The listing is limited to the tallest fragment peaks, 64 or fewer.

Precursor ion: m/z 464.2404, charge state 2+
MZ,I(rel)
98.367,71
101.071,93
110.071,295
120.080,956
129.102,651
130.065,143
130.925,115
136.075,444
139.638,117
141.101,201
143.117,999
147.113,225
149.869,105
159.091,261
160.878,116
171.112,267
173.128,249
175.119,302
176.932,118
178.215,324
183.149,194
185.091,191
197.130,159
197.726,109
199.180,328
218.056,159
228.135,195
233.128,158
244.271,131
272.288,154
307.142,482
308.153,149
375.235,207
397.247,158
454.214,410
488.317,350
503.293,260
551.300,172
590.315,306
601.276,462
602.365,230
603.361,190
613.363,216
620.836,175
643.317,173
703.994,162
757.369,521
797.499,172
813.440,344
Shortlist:
1) GLGVFFC(+57.02)K (prob. 0.99)
Modified residues: carbamidomethylation on C7
Elemental formula: C44H66N10O10S
Monoisotopic mass: 926.4684 Da
Bonds covered: 6 of 7
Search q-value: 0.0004
Protein's organism: Homo sapiens
Measured neutral mass: 926.466 Da
Annotation: y1 at 147.113 | y2 at 307.142 | y3 at 454.214 | y4 at 601.276 | y6 at 757.369 | b2 at 171.112 | b3 at 228.135 | y1-H2O at 129.102 | a2 at 143.117 | immonium F at 120.080

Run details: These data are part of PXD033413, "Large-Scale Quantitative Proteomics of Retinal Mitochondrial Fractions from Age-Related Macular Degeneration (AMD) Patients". Species: Homo sapiens. Experimental condition: material: retinal pigment epithelium, organelle-enriched fraction; clinical group: early AMD (Minnesota Grading System stage 2). For digestion, trypsin was used. What were the spectra measured on? Orbitrap Fusion Lumos.